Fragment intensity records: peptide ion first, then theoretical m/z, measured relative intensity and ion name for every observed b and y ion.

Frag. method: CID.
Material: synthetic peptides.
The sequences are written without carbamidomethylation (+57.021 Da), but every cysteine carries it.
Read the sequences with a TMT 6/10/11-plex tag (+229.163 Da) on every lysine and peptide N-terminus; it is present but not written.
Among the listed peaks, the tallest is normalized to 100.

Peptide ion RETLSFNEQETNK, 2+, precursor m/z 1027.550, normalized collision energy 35
376.276 / 37 (y1)
386.271 / 20 (b1)
489.259 / 1 (y6^2)
490.319 / 22 (y2)
515.314 / 10 (b2)
539.298 / 5 (b7^2)
591.366 / 74 (y3)
603.819 / 10 (b8^2)
616.362 / 9 (b3)
663.330 / 2 (y9^2)
667.849 / 5 (b9^2)
720.409 / 36 (y4)
729.446 / 17 (b4)
732.370 / 9 (b10^2)
782.894 / 9 (b11^2)
816.478 / 8 (b5)
839.915 / 24 (b12^2)
848.468 / 94 (y5)
963.546 / 100 (b6)
977.510 / 38 (y6)
1077.589 / 34 (b7)
1091.553 / 31 (y7)
1206.632 / 85 (b8)
1238.621 / 36 (y8)
1325.653 / 39 (y9)
1334.690 / 26 (b9)
1438.738 / 23 (y10)
1463.733 / 62 (b10)
1539.785 / 19 (y11)
1564.781 / 10 (b11)
1668.828 / 23 (y12)
1678.823 / 30 (b12)

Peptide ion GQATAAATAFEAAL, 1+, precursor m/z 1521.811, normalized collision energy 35
486.287 / 7 (b3)
587.335 / 15 (b4)
658.372 / 32 (b5)
729.409 / 45 (b6)
800.446 / 51 (b7)
901.494 / 45 (b8)
972.531 / 41 (b9)
1119.600 / 50 (b10)
1248.642 / 95 (b11)
1319.679 / 96 (b12)
1390.716 / 100 (b13)

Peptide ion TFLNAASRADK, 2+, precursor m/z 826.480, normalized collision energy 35
331.218 / 8 (b1)
376.276 / 66 (y1)
474.277 / 10 (y7^2)
478.286 / 12 (b2)
491.303 / 3 (y2)
531.299 / 1 (y8^2)
545.814 / 3 (b8^2)
562.340 / 6 (y3)
581.333 / 1 (b9^2)
587.841 / 2 (y9^2)
591.370 / 10 (b3)
638.846 / 100 (b10^2)
661.375 / 6 (y10^2)
705.413 / 17 (b4)
718.441 / 7 (y4)
776.450 / 24 (b5)
805.473 / 41 (y5)
847.488 / 9 (b6)
876.510 / 7 (y6)
934.520 / 4 (b7)
947.547 / 11 (y7)
1061.590 / 15 (y8)
1090.621 / 5 (b8)
1161.658 / 4 (b9)
1174.674 / 8 (y9)
1276.685 / 86 (b10)
1321.743 / 9 (y10)

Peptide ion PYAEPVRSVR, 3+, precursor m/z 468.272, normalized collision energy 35
175.119 / 11 (y1)
259.164 / 2 (y4^2)
274.187 / 1 (y2)
308.698 / 1 (y5^2)
327.223 / 4 (b1)
357.224 / 100 (y6^2)
361.219 / 6 (y3)
421.746 / 8 (y7^2)
457.264 / 10 (y8^2)
490.286 / 10 (b2)
517.320 / 1 (y4)
521.798 / 4 (b7^2)
538.796 / 3 (y9^2)
561.323 / 19 (b3)
565.314 / 11 (b8^2)
614.848 / 13 (b9^2)
616.389 / 6 (y5)
690.366 / 60 (b4)
713.442 / 2 (y6)

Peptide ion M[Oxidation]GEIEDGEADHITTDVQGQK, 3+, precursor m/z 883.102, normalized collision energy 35
345.211 / 3 (y4^2)
376.276 / 22 (y1)
377.206 / 6 (b1)
434.227 / 3 (b2)
504.334 / 6 (y2)
561.356 / 34 (y3)
563.270 / 3 (b3)
609.848 / 3 (y9^2)
676.354 / 6 (b4)
678.378 / 25 (y10^2)
689.414 / 47 (y4)
715.309 / 100 (b11^2)
735.891 / 3 (y11^2)
771.851 / 56 (b12^2)
788.483 / 44 (y5)
805.396 / 9 (b5)
822.375 / 25 (b13^2)
835.931 / 6 (y13^2)
864.442 / 41 (y14^2)
872.898 / 6 (b14^2)
903.510 / 19 (y6)
920.423 / 28 (b6)
921.955 / 22 (y15^2)
930.412 / 53 (b15^2)
979.946 / 41 (b16^2)
1004.557 / 25 (y7)
1043.975 / 22 (b17^2)
1072.486 / 9 (b18^2)
1105.605 / 100 (y8)
1106.487 / 44 (b8)
1107.540 / 16 (y18^2)
1136.051 / 22 (y19^2)
1177.524 / 6 (b9)
1218.689 / 22 (y9)
1292.551 / 34 (b10)
1429.610 / 3 (b11)

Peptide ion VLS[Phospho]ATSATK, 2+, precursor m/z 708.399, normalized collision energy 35
329.239 / 48 (b1)
376.276 / 50 (y1)
404.242 / 1 (y6^2)
442.323 / 55 (b2)
477.323 / 31 (y2)
544.284 / 2 (y8^2)
548.361 / 24 (y3)
609.321 / 3 (b3)
635.393 / 58 (y4)
680.358 / 16 (b4)
736.440 / 47 (y5)
781.406 / 6 (b5)
807.477 / 100 (y6)
868.438 / 1 (b6)
939.475 / 4 (b7)
974.476 / 24 (y7)
1040.523 / 14 (b8)
1087.560 / 14 (y8)

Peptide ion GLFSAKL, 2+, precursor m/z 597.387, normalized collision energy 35
287.192 / 20 (b1)
400.276 / 45 (b2)
489.360 / 20 (y2)
531.839 / 100 (b6^2)
547.344 / 36 (b3)
560.397 / 22 (y3)
634.376 / 22 (b4)
647.429 / 48 (y4)
705.413 / 16 (b5)
794.497 / 82 (y5)
907.581 / 25 (y6)

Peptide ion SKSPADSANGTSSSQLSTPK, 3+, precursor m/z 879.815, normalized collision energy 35
337.734 / 2 (b2^2)
376.276 / 13 (y1)
381.250 / 2 (b3^2)
465.295 / 4 (b5^2)
473.328 / 76 (y2)
522.808 / 69 (b6^2)
566.324 / 6 (b7^2)
574.376 / 16 (y3)
601.843 / 10 (b8^2)
658.864 / 21 (b9^2)
661.408 / 60 (y4)
674.460 / 4 (b2)
687.375 / 13 (b10^2)
718.383 / 1 (y12^2)
737.899 / 29 (b11^2)
761.492 / 5 (b3)
774.492 / 34 (y5)
781.415 / 18 (b12^2)
824.931 / 12 (b13^2)
858.545 / 10 (b4)
868.447 / 23 (b14^2)
890.450 / 1 (y16^2)
902.551 / 8 (y6)
929.582 / 4 (b5)
932.476 / 74 (b15^2)
982.492 / 1 (y18^2)
989.018 / 100 (b16^2)
989.583 / 14 (y7)
1032.534 / 35 (b17^2)
1044.609 / 21 (b6)
1076.615 / 11 (y8)
1083.058 / 43 (b18^2)
1131.641 / 3 (b7)
1161.121 / 2 (y19^2)
1163.647 / 12 (y9)
1202.678 / 6 (b8)
1264.695 / 2 (y10)
1316.721 / 5 (b9)
1321.716 / 4 (y11)
1373.743 / 2 (b10)
1435.759 / 2 (y12)
1474.790 / 2 (b11)
1593.828 / 12 (y14)

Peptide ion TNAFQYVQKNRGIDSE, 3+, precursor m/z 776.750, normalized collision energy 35
445.261 / 25 (b2)
516.298 / 50 (b3)
663.366 / 50 (b4)
790.369 / 50 (y7)
791.425 / 100 (b5)
826.962 / 25 (b10^2)
906.976 / 25 (y13^2)
933.523 / 50 (b12^2)
942.494 / 25 (y14^2)
954.488 / 50 (b6)
999.516 / 75 (y15^2)
1053.557 / 25 (b7)

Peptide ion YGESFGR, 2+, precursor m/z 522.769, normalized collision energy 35
175.119 / 17 (y1)
232.140 / 3 (y2)
379.209 / 6 (y3)
393.234 / 26 (b1)
450.255 / 13 (b2)
466.241 / 100 (y4)
579.298 / 97 (b3)
595.283 / 6 (y5)
652.305 / 50 (y6)
666.330 / 50 (b4)
813.398 / 47 (b5)
870.419 / 49 (b6)